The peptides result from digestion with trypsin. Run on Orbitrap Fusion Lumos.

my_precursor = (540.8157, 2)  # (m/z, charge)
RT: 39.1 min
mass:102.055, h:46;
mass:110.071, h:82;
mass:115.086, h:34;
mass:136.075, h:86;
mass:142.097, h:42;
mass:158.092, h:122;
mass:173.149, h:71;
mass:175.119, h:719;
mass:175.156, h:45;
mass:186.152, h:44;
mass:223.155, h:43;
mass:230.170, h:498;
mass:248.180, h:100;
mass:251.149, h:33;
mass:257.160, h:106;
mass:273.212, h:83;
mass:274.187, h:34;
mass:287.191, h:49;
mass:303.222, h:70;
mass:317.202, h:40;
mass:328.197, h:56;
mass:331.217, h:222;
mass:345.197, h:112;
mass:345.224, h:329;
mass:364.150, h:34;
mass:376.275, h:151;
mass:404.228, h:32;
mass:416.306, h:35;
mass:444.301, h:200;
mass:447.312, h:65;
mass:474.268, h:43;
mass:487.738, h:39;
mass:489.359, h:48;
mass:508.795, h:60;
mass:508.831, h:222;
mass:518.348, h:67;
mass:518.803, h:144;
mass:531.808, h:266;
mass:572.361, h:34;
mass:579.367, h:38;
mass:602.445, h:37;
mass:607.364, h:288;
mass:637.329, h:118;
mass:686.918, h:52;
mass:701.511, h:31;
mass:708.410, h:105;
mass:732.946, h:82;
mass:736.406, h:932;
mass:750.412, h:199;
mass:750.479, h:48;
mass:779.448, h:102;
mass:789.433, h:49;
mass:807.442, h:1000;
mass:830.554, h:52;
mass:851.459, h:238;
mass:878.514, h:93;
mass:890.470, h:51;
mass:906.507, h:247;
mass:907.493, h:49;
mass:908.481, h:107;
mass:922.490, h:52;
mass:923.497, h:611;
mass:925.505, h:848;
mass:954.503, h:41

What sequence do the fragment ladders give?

A precursor at m/z 540.8157 with charge 2+ means a neutral mass of 1079.617 Da.

y series, reading in from the C-terminus, initial value water plus a proton (19.018):
y1 175.119: +156.101 = R
y2 274.187: +99.068 = V
y3 345.224: +71.037 = A
y4 474.268: +129.044 = E
y5 637.329: +163.061 = Y
y6 750.412: +113.083 = L/I
From the final y ion to the whole peptide (MH+): 330.21 = T with the terminal +229.16

b series read N-terminus first; origin at a proton (1.007):
b1 331.217: +330.210 = T with the terminal +229.16
b2 444.301: +113.084 = L/I
b3 607.364: +163.063 = Y
b4 736.406: +129.042 = E
b5 807.442: +71.036 = A
b6 906.507: +99.065 = V
Step from the final b ion to the whole peptide (MH+ - H2O): 156.11 = R

Peptide matched to the spectrum: (+229.16)-TLYEAVR, computed mass 1079.618 Da. The masses do not tell L from I, so that choice is not read from the ladders.

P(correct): 99%
Assigned peaks:
mz,ion
102.055,E immonium
136.075,Y immonium
158.092,y1-NH3
175.119,y1
230.170,cleaved tag
257.160,y2-NH3
274.187,y2
303.222,a1
328.197,y3-NH3
331.217,b1
345.224,y3
364.150,int(YEA)
416.306,a2
444.301,b2
474.268,y4
531.808,precursor-H2O^2
579.367,a3
607.364,b3
637.329,y5
708.410,a4
736.406,b4
750.412,y6
779.448,a5
789.433,b5-H2O
807.442,b5
878.514,a6
906.507,b6